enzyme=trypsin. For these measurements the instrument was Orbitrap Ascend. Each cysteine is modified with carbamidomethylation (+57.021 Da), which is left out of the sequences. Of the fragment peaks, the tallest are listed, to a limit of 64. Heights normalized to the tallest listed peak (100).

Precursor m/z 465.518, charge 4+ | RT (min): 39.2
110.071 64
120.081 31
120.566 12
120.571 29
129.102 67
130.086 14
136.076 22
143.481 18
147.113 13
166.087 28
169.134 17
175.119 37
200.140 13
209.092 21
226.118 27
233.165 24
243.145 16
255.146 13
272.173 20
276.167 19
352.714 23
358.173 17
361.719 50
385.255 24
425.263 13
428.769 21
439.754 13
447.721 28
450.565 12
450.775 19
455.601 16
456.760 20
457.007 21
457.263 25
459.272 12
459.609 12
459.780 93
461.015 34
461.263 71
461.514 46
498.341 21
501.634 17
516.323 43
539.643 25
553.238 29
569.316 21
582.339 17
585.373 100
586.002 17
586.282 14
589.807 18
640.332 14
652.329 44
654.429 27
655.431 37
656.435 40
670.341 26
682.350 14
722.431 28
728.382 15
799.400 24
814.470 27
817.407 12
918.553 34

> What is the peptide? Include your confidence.
1) NKDVENKIPVHSIIPR | 99%

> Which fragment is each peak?
m/z 110.071: Imm-H
m/z 175.119: y_1
m/z 226.118: b_2-NH3
m/z 243.145: b_2
m/z 255.146: y_2-NH3
m/z 272.173: y_2
m/z 352.714: y_6-H2O++
m/z 358.173: b_3
m/z 361.719: y_6++
m/z 385.255: y_3
m/z 425.263: y_11+++
m/z 450.775: y_8-H2O++
m/z 459.780: y_8++
m/z 461.015: prec-H2O++++
m/z 461.263: prec-NH3++++
m/z 461.514: prec-NH3++++ isotope
m/z 498.341: y_4
m/z 516.323: y_9++
m/z 539.643: y_14+++
m/z 569.316: b_10++
m/z 582.339: y_15+++
m/z 585.373: y_5
m/z 586.282: b_5
m/z 722.431: y_6
m/z 918.553: y_8

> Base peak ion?
For m/z 585.373, the assignment is y_5: the last 5 residues (SIIPR), charge 1+.

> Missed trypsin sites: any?
Count: 2. Location: after K2 and K7.

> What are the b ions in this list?
b2, b3, b5 and b10.

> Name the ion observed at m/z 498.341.
m/z 498.341, ion y_4, the last 4 residues (IIPR), charge 1+.